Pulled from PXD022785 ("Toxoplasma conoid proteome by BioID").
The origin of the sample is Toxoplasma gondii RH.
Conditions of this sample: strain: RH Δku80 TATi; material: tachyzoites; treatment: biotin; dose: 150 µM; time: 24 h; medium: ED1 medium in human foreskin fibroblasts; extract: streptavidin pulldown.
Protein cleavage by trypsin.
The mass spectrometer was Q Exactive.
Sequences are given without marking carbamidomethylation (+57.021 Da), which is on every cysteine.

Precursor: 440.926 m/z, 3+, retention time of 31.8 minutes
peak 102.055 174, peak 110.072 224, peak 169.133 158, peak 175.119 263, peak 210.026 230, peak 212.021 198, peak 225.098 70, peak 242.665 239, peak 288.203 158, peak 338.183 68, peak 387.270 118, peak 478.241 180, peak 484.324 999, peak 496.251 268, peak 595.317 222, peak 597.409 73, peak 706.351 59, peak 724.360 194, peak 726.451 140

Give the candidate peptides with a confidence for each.
HSISAVELPVLR
Match probability: 0.99

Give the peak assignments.
484.324 y4; 496.251 b5; 175.119 y1; 242.665 y4++; 110.072 H immonium; 595.317 b6; 724.360 b7; 478.241 b5-H2O; 102.055 E immonium; 288.203 y2; 726.451 y6; 387.270 y3; 597.409 y5; 225.098 b2; 338.183 b3; 706.351 b7-H2O

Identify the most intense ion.
mz=484.324; ion=y4; description=the last 4 residues (PVLR), charge 1+

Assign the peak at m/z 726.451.
What appears at m/z 726.451 is y6, namely the last 6 residues (ELPVLR), charge 1+.